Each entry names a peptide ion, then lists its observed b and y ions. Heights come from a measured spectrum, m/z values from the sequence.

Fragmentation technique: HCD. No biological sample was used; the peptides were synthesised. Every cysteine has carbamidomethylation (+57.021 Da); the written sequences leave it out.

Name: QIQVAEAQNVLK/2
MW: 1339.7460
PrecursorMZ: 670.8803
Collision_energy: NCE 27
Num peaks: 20
147.113 7 y_1
242.150 26 b_2
260.197 11 y_2
359.265 3 y_3
370.208 19 b_3
436.745 1 y_8++
469.277 7 b_4
473.308 8 y_4
540.314 3 b_5
550.309 5 y_10++
601.367 10 y_5
606.851 1 y_11++
669.357 2 b_6
672.404 30 y_6
740.394 1 b_7
801.446 43 y_7
872.484 100 y_8
971.552 51 y_9
1099.611 56 y_10
1212.695 2 y_11

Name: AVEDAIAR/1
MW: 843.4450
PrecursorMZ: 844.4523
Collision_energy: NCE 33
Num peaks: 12
171.113 6 b_2
175.119 36 y_1
246.156 8 y_2
300.155 7 b_3
359.240 4 y_3
415.182 16 b_4
430.277 100 y_4
486.219 36 b_5
545.304 25 y_5
599.304 9 b_6
670.341 3 b_7
674.347 3 y_6

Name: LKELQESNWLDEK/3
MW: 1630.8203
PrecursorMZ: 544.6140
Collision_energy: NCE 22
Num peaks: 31
147.113 11 y_1
242.186 22 b_2
276.155 39 y_2
306.689 22 b_5++
345.676 20 y_5++
371.211 30 b_6++
391.182 48 y_3
402.698 15 y_6++
414.727 26 b_7++
446.214 15 y_7++
471.748 22 b_8++
484.313 15 b_4
504.266 100 y_4
510.735 11 y_8++
564.788 30 b_9++
574.765 15 y_9++
612.372 20 b_5
621.330 7 b_10++
631.307 2 y_10++
678.843 17 b_11++
690.346 78 y_5
695.828 9 y_11++
741.414 20 b_6
743.365 7 b_12++
759.875 20 y_12++
804.389 54 y_6
828.446 13 b_7
891.421 35 y_7
942.489 24 b_8
1020.463 20 y_8
1128.568 7 b_9

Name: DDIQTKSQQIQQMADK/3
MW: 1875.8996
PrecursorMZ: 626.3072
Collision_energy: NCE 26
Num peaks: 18
147.113 14 y_1
231.061 23 b_2
262.140 9 y_2
344.145 23 b_3
417.213 6 y_7++
464.217 5 y_4
481.242 6 y_8++
522.751 7 b_9++
592.276 23 y_5
652.835 9 y_11++
703.359 93 y_12++
720.334 43 y_6
767.388 100 y_13++
823.930 25 y_14++
833.419 20 y_7
961.477 18 y_8
1044.496 7 b_9
1176.568 8 y_10

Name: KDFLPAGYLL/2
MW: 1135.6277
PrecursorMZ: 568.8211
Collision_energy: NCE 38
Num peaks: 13
132.102 67 y_1
244.129 39 b_2
245.186 46 y_2
301.171 12 b_5++
336.689 5 b_6++
391.198 12 b_3
503.274 4 b_9++
504.282 51 b_4
633.361 8 y_6
672.372 9 b_6
729.393 100 b_7
892.456 86 b_8
1005.540 7 b_9

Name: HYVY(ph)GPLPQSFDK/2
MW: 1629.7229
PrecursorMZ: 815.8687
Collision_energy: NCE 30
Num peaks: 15
147.113 16 y_1
262.140 6 y_2
301.130 84 b_2
400.198 19 b_3
409.208 7 y_3
496.240 22 y_4
643.228 12 b_4
700.249 6 b_5
721.352 100 y_6
910.386 66 b_7
931.488 6 y_8
988.510 25 y_9
1231.539 39 y_10
1330.608 54 y_11
1493.671 17 y_12

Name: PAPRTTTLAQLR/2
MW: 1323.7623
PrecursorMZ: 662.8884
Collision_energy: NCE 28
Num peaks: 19
169.097 30 b_2
175.119 100 y_1
288.203 17 y_2
419.743 6 b_8++
422.251 22 b_4
455.261 7 b_9++
487.299 9 y_4
519.291 41 b_10++
575.833 11 b_11++
578.844 91 y_10++
600.383 13 y_5
614.362 17 y_11++
701.430 9 y_6
802.478 11 y_7
838.478 17 b_8
903.526 39 y_8
909.515 30 b_9
1037.574 33 b_10
1150.658 35 b_11

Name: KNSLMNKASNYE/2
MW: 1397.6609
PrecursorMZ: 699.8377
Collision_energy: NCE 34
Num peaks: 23
148.060 30 y_1
243.145 74 b_2
311.124 100 y_2
330.177 19 b_3
425.167 5 y_3
443.261 16 b_4
444.242 5 b_8++
487.758 26 b_9++
512.199 5 y_4
544.779 12 b_10++
574.302 26 b_5
583.236 2 y_5
626.311 14 b_11++
688.345 19 b_6
711.331 19 y_6
816.440 12 b_7
825.374 19 y_7
887.477 9 b_8
956.414 16 y_8
974.509 9 b_9
1069.498 5 y_9
1088.552 9 b_10
1156.530 9 y_10

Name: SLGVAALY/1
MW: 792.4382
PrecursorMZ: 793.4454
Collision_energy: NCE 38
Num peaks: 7
182.081 8 y_1
201.123 50 b_2
258.145 100 b_3
295.165 17 y_2
357.213 14 b_4
428.250 13 b_5
499.287 5 b_6

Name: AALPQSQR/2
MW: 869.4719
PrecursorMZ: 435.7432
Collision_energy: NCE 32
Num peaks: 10
143.081 10 b_2
175.119 5 y_1
256.166 3 b_3
303.178 1 y_2
308.164 47 y_5++
364.706 3 y_6++
390.210 14 y_3
518.268 19 y_4
615.321 100 y_5
728.405 7 y_6

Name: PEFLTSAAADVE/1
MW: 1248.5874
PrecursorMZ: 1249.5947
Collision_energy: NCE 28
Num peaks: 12
227.103 42 b_2
374.171 100 b_3
487.255 64 b_4
588.303 58 b_5
675.335 27 b_6
746.372 38 b_7
763.347 7 y_8
817.409 52 b_8
876.431 7 y_9
888.446 33 b_9
1003.473 96 b_10
1102.542 30 b_11

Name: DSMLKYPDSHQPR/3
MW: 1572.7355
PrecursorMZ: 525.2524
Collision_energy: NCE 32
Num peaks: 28
175.119 11 y_1
203.066 27 b_2
269.148 33 y_4++
272.172 43 y_2
312.664 100 y_5++
334.107 30 b_3
370.178 4 y_6++
400.230 56 y_3
418.704 62 y_7++
447.191 14 b_4
500.236 66 y_8++
537.289 21 y_4
564.283 47 y_9++
575.286 4 b_5
587.763 3 b_10++
620.825 35 y_10++
624.321 34 y_5
651.793 3 b_11++
686.346 16 y_11++
729.862 2 y_12++
738.349 19 b_6
739.348 24 y_6
835.402 3 b_7
836.401 84 y_7
950.429 7 b_8
999.464 24 y_8
1037.461 3 b_9
1127.559 2 y_9

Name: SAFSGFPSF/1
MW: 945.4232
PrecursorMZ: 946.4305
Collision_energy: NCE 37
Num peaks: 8
159.076 12 b_2
166.086 13 y_1
253.118 62 y_2
306.145 20 b_3
350.171 100 y_3
450.198 13 b_5
497.239 5 y_4
597.267 1 b_6

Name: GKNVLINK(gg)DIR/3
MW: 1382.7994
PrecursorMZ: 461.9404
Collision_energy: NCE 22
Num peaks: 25
175.119 18 y_1
186.124 37 b_2
256.663 8 b_5++
288.203 100 y_2
300.167 6 b_3
313.205 6 b_6++
323.188 22 y_4++
380.209 72 y_5++
399.235 32 b_4
403.230 64 y_3
436.751 61 y_6++
491.296 14 b_8++
493.293 34 y_7++
512.319 90 b_5
542.827 15 y_8++
548.809 53 b_9++
599.849 42 y_9++
605.351 4 b_10++
625.403 50 b_6
645.368 32 y_4
663.896 2 y_10++
739.446 5 b_7
759.411 67 y_5
872.495 19 y_6
985.579 9 y_7